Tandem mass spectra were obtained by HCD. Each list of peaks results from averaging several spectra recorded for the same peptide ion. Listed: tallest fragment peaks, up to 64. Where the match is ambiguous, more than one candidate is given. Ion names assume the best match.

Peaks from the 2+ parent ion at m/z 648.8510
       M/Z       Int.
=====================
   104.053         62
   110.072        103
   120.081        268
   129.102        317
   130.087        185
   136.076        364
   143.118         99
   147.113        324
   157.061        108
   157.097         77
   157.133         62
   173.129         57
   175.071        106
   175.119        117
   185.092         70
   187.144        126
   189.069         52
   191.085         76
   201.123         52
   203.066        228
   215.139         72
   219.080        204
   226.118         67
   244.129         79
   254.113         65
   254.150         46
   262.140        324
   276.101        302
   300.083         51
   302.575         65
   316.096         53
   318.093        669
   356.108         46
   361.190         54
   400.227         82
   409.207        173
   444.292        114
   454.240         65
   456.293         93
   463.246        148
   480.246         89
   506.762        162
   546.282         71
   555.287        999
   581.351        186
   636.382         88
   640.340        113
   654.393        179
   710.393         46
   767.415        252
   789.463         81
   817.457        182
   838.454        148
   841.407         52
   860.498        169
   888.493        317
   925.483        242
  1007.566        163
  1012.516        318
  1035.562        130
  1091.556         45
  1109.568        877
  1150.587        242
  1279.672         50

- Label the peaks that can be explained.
  147.113 y1 +K, 262.140 y2 +D, 409.207 y3 +F, 480.246 y4 +A, 841.407 y7 +PTY, 456.293 b4, 654.393 b6 +PT, 817.457 b7 +Y, 888.493 b8 +A, 1035.562 b9 +F, 1150.587 b10 +D, 129.102 y1-H2O, 130.087 y1-NH3, 244.129 y2-H2O, 636.382 b6-H2O, 400.227 b7-H2O++, 789.463 a7, 860.498 a8, 1007.566 a9, 640.340 prec-NH3++, 120.081 Imm-F, 136.076 Imm-Y

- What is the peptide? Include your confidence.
  RVSLPTYAFDK
Chance of being right: 99%

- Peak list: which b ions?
  b4, b6, b7, b8, b9 and b10.

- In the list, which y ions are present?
  y1, y2, y3, y4 and y7.

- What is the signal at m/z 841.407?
  The ion at m/z 841.407 is y7, corresponding to the last 7 residues (PTYAFDK), charge 1+.